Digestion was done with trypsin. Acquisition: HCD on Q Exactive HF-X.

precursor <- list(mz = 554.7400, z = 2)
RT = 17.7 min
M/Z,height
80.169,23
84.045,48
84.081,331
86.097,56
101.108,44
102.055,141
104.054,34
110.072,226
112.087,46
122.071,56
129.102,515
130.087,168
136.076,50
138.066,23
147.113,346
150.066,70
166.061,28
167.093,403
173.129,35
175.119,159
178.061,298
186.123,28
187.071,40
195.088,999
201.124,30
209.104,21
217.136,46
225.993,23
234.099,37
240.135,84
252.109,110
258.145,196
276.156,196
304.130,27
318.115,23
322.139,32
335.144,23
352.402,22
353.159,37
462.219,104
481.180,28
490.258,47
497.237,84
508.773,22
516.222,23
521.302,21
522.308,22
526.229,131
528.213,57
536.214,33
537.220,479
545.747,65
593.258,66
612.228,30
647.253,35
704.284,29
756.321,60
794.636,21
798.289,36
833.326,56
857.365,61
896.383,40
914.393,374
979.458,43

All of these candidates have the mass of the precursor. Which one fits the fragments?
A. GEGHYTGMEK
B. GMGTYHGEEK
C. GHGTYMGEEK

C, i.e. GHGTYMGEEK.

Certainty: 99%
Explained peaks:
84.045  immonium E-H2O
84.081  immonium K-NH3
101.108  immonium K
102.055  immonium E
104.054  immonium M
110.072  immonium H
129.102  y1-H2O
130.087  y1-NH3
136.076  immonium Y
147.113  y1
167.093  a2
187.071  int GE
195.088  b2
234.099  b3-H2O
252.109  b3
258.145  y2-H2O
276.156  y2
304.130  int GTY-H2O
322.139  int GTY
335.144  b4-H2O
353.159  b4
462.219  y4
516.222  b5
526.229  y9++
593.258  y5
647.253  b6
704.284  b7
756.321  y6
833.326  b8
857.365  y7
896.383  y8-H2O
914.393  y8